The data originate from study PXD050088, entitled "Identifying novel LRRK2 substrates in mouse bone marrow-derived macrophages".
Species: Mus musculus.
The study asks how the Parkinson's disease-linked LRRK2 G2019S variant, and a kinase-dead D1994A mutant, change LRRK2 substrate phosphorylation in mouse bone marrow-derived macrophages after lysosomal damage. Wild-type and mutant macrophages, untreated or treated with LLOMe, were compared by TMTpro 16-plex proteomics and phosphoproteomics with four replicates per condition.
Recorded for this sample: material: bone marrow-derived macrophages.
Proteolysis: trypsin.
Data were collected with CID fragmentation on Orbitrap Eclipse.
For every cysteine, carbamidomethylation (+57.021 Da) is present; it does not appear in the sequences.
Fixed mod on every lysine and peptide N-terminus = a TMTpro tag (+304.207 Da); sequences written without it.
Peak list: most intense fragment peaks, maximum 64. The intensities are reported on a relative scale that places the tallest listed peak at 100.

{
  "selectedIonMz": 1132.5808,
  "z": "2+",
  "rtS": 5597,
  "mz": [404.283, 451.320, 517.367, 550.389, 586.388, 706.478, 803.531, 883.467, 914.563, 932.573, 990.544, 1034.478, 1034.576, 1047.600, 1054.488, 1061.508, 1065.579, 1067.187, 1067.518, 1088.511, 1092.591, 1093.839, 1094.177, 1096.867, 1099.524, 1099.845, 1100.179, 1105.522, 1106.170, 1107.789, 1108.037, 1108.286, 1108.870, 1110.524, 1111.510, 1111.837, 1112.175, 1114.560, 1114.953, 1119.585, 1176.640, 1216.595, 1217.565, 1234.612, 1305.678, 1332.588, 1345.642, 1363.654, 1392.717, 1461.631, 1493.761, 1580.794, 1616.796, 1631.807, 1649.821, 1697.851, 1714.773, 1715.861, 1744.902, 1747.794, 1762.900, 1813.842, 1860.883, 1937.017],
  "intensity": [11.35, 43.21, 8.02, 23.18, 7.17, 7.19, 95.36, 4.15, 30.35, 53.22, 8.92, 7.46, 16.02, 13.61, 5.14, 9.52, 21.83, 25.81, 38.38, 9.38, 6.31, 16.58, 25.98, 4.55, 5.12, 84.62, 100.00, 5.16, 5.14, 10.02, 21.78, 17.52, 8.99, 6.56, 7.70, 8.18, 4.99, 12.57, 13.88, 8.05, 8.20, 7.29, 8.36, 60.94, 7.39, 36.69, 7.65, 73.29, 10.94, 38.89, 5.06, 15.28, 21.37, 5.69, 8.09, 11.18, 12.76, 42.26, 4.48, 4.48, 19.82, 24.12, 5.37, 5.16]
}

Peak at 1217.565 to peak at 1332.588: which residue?
The peaks are 115.023 apart, matching aspartate (D) with residue mass 115.027.

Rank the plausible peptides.
VLS[Phospho]STSEEDEPGVVK (prob. 0.90); or VLSS[Phospho]TSEEDEPGVVK (prob. 0.10)
The site of the modification is ambiguous.

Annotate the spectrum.
803.53 y5, 1363.65 b10-H3PO4, 1234.61 b9-H3PO4, 932.57 y6, 451.32 y1, 1715.86 b14-H3PO4, 1461.63 b10, 1332.59 b9, 914.56 y6-H2O, 1813.84 b14, 550.39 y2, 1616.80 b13-H3PO4, 1762.90 y14-H3PO4, 1580.79 y12, 1047.60 y7, 1714.77 b13, 404.28 b1, 1392.72 y10, 1088.51 b7, 990.54 b7-H3PO4, 1217.57 b8, 1176.64 y8, 1649.82 y13-H3PO4, 1119.59 b8-H3PO4, 517.37 b2, 1305.68 y9, 706.48 y4, 586.39 b3-H3PO4, 1860.88 y14, 1493.76 y11, 1747.79 y13

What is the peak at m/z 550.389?
m/z 550.389 is assigned as y2, that is, the last 2 residues (VK), charge 1+.

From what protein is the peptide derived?
Nuclear receptor coactivator 7 (Ncoa7, Q6DFV7), residues 209 to 223.

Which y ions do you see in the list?
y1, y2, y4, y5, y6, y7, y8, y9, y10, y11, y12, y13 and y14.